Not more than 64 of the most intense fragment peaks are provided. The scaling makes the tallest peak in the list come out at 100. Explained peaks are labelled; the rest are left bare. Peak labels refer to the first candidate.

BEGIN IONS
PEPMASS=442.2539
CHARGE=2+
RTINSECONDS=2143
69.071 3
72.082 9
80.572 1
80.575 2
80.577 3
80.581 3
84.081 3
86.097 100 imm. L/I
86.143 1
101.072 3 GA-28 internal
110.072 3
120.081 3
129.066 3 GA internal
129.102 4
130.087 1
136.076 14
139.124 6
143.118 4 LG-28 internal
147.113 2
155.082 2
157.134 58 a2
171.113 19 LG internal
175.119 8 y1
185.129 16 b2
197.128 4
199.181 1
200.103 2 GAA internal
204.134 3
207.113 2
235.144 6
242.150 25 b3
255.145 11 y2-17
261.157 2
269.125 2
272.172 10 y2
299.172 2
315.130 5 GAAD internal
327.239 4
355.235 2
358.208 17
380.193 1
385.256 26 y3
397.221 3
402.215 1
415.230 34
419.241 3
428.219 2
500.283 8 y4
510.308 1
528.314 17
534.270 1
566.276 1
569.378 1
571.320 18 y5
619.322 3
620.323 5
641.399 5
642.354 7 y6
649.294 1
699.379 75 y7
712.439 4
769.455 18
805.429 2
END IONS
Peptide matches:
1) ALGAADIPR [99%]
Formula: C38H66N12O12 | Matched intensity: 66% | Bond coverage: 7 of 8 | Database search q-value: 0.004 | Residues whose order the peaks leave open: A1-L2

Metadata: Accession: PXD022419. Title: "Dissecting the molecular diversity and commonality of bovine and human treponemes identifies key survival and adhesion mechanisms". Sample conditions: organism: Treponema phagedenis; material: cell pellet. The protease used was trypsin. Analysis was carried out on Q Exactive.